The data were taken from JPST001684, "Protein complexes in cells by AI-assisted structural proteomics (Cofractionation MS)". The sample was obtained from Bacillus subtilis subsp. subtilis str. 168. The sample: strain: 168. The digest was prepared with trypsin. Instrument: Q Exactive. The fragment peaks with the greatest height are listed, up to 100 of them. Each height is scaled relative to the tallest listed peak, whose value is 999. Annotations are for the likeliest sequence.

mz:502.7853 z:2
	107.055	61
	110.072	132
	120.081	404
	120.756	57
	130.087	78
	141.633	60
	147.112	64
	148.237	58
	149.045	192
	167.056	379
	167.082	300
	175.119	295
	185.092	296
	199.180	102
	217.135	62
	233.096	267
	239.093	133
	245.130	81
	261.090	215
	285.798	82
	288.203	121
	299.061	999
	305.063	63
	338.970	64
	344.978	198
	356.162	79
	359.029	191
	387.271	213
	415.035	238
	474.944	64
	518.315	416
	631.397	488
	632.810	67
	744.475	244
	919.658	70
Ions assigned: 175.119: y1, 288.203: y2, 387.271: y3, 518.315: y4, 631.397: y5, 744.475: y6, 261.090: b2, 356.162: b3-H2O, 233.096: a2
Best match: EMILMVLR
Match probability: 0.99
Other candidates: none
Modified residues: none | Error: +0.2 ppm | Bond coverage: 6 of 7 | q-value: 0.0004 | From protein: SPbeta prophage-derived uncharacterized N-acetyltransferase YokL (yokL, O31995) | Position in protein: 105-112 | Species: Bacillus subtilis | Measured neutral mass: 1003.556 Da